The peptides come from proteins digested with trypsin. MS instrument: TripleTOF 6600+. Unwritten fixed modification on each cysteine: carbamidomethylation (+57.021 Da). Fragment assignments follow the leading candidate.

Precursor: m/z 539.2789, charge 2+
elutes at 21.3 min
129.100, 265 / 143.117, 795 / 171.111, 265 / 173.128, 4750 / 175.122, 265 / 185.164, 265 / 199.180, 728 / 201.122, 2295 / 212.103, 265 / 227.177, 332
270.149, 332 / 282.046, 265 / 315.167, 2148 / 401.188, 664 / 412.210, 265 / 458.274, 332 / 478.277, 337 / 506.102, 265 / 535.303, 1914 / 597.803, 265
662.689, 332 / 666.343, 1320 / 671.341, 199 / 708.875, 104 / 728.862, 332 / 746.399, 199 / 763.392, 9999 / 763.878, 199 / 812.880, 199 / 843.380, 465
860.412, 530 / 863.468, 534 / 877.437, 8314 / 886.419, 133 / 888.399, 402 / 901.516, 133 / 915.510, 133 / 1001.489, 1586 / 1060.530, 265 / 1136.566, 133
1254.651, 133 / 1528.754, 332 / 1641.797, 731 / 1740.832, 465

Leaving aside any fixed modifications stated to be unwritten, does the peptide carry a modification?
No reportable modification.

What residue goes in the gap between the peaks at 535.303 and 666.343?
Gap 131.040: methionine (M), residue mass 131.040.

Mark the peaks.
m/z 763.392: y7
m/z 877.437: y8
m/z 173.128: a2
m/z 201.122: b2
m/z 315.167: b3
m/z 535.303: y5
m/z 666.343: y6
m/z 860.412: y8-NH3
m/z 478.277: y4
m/z 175.122: y1
m/z 212.103: int. NP
m/z 886.419: b9-NH3

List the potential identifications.
SINPMGGFVR
Conf.: high, 99%

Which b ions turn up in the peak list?
b2 and b3.

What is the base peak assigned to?
The ion at m/z 763.392 is y7, corresponding to the last 7 residues (PMGGFVR), charge 1+.

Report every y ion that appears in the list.
y1, y4, y5, y6, y7 and y8.